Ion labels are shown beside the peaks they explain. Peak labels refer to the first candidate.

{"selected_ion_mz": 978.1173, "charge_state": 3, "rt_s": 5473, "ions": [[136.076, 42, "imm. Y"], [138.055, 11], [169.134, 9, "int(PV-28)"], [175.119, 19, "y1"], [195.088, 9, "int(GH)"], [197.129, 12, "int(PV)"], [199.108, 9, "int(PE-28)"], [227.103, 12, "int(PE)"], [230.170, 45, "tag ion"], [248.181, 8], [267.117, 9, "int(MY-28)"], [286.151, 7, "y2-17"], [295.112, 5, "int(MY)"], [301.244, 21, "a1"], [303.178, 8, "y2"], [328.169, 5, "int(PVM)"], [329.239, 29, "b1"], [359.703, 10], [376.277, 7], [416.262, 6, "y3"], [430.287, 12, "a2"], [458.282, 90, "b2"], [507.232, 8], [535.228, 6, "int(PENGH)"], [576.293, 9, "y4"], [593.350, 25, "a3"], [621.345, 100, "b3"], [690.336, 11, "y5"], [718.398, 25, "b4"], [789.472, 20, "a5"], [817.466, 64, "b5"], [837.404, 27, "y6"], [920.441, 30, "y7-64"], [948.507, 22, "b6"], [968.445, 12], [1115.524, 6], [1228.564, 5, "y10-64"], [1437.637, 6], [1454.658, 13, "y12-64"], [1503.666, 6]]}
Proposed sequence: [TMT6plex]-VEYPVMYSTDPENGHM[Oxidation]FNC[Carbamidomethyl]IQR
Chance of being right: 80%
Other possibilities: [TMT6plex]-VEYPVM[Oxidation]YSTDPENGHMFNC[Carbamidomethyl]IQR (20%)
Protein match: Glutathione S-transferase 3, mitochondrial (Mgst3, Q9CPU4)
Position in protein: 38-59
Protein's organism: Mus musculus

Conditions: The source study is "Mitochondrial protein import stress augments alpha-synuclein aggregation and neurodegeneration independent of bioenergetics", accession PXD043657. The sample is from Mus musculus. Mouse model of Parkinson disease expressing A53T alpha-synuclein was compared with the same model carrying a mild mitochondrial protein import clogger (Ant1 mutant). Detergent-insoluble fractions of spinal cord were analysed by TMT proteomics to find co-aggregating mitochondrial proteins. Enzyme used for proteolysis: trypsin. Acquired on Orbitrap Fusion Lumos.